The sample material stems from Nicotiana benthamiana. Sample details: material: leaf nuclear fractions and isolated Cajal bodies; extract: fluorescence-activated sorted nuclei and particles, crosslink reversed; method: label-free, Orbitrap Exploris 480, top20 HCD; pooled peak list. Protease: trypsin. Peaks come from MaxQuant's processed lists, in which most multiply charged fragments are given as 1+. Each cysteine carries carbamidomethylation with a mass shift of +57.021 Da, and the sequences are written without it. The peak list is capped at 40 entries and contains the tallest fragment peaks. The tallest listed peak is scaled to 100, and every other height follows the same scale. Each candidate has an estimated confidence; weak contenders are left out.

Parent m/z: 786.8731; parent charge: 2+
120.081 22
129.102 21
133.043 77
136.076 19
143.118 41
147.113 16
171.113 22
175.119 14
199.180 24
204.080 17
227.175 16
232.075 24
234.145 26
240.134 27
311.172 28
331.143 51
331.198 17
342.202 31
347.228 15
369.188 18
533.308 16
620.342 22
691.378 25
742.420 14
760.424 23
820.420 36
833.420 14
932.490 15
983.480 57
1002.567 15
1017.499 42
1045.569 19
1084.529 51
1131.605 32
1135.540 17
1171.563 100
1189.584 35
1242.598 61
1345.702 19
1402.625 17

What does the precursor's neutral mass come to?
A neutral mass of 1571.732 Da follows from (m/z − 1.00728) × 2.

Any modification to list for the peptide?
No modification to report.

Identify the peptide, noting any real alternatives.
GLCASTYEASWLSK
How sure: confident, 99%

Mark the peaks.
1171.56 [y10], 133.04 [imm. C(cam)], 1242.60 [y11], 983.48 [y8], 1084.53 [y9], 331.14 [b3], 143.12 [a2], 820.42 [y7], 234.15 [y2], 691.38 [y6], 232.08 [int CA], 171.11 [b2], 620.34 [y5], 129.10 [y1-H2O], 136.08 [imm. Y], 204.08 [int CA-CO], 1402.63 [y12], 533.31 [y4], 147.11 [y1], 347.23 [y3]

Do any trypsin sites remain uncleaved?
No.

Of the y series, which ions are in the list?
y1, y2, y3, y4, y5, y6, y7, y8, y9, y10, y11 and y12.

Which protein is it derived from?
Poly(A) RNA polymerase GLD2-B-like (LOC104218561, A0A1U7VLZ7, Nicotiana sylvestris), residues 120 to 133; the same sequence is also encoded elsewhere (other genes: 2).

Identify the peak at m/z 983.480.
m/z 983.480 corresponds to y8, i.e. the last 8 residues (YEASWLSK), charge 1+.